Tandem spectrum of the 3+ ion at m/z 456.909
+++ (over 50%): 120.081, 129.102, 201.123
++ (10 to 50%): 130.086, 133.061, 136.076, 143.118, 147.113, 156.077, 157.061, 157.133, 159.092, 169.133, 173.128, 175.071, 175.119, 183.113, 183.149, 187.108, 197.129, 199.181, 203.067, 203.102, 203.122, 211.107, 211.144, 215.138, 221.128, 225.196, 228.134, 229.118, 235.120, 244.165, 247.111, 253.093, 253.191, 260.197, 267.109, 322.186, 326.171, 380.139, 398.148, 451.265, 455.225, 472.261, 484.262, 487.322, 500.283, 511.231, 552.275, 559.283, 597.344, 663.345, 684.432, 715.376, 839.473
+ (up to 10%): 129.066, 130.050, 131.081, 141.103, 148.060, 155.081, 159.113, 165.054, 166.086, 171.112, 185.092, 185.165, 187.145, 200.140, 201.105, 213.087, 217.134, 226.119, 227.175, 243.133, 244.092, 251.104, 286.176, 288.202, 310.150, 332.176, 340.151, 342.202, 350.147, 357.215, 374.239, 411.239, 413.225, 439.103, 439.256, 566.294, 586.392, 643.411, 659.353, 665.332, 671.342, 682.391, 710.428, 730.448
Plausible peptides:
* SDVEVELLAHTR, probability 90%
Elemental formula: C58H97N17O21
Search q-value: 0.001
Protein match: Sarcosine dehydrogenase, mitochondrial (Sardh, Q99LB7)
Specificity: one end was not made by the enzyme
Fragment matches: {"175.119": "y1", "413.225": "y3", "484.262": "y4", "597.344": "y5", "710.428": "y6", "839.473": "y7", "203.067": "b2", "411.239": "y7-H2O 2+", "175.071": "a2"}

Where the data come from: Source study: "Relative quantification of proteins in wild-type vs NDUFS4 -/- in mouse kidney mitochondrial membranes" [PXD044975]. Taxonomy: Mus musculus. Recorded for this sample: material: kidney mitochondrial membranes; genotype: Ndufs4 knockout (-/-); health: Leigh syndrome model; time: age 4-5 weeks. Proteolytic enzyme: trypsin. Instrument: Q Exactive HF, HCD.